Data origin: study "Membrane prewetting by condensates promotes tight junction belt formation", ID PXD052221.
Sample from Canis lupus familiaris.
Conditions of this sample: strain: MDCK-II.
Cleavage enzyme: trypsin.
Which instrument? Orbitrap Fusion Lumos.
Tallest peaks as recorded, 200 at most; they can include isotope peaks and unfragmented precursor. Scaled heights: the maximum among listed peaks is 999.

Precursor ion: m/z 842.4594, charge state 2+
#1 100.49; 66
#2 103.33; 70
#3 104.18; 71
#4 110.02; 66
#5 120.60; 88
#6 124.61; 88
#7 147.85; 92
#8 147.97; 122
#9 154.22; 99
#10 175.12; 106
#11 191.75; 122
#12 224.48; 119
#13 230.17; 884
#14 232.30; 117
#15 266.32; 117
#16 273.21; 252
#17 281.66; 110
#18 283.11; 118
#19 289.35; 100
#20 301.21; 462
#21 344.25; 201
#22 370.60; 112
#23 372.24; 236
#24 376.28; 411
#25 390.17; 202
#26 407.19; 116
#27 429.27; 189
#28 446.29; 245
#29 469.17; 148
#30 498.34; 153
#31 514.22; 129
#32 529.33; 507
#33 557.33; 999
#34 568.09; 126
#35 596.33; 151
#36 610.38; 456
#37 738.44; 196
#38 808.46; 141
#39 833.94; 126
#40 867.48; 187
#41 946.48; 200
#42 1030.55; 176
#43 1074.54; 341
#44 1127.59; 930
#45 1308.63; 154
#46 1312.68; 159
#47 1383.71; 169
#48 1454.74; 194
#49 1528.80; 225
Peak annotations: 376.28 = y1 +K[+229.1629], 610.38 = y3 +YA, 738.44 = y4 +Q, 867.48 = y5 +E, 1127.59 = y7 +PY, 1312.68 = y9 +GQ, 1383.71 = y10 +A, 301.21 = b1 +[+229.1629]-A, 372.24 = b2 +A, 429.27 = b3 +G, 557.33 = b4 +Q, 946.48 = b7 +PYE, 1074.54 = b8 +Q, 1308.63 = b10 +YA, 273.21 = a1, 344.25 = a2, 529.33 = a4, 833.94 = prec-NH3^2, 390.17 = internal PYE, 230.17 = cleaved tag
Best hit: [+229.1629]-AAGQPYEQYAK[+229.1629], probability 99%
Monoisotopic mass: 1682.9034 Da; Precursor mass error: +0.5 ppm; Intensity explained: 67%; Bond coverage: 8 of 10; Precursor neutral mass: 1682.904 Da; Order taken from the database: P5-Y6, Y9-A10